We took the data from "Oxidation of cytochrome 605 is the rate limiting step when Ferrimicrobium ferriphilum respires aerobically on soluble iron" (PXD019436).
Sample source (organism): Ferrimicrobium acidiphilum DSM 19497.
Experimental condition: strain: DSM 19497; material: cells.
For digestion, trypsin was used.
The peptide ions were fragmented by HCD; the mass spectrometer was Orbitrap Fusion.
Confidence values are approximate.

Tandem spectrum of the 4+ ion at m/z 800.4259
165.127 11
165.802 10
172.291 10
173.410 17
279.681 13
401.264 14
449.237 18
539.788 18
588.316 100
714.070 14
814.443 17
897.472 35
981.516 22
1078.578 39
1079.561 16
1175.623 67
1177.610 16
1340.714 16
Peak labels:
m/z 981.516: y9
m/z 1078.578: y10 +P
m/z 539.788: y10++
m/z 1175.623: y11 +P
m/z 588.316: y11++
m/z 897.472: b9
Match: LGEEQVAAVIAEPVIGAGGVYPPPAGYFASLR
ID confidence: 60%
Could also be: none of these (40%)
Neutral mass: 3197.674 Da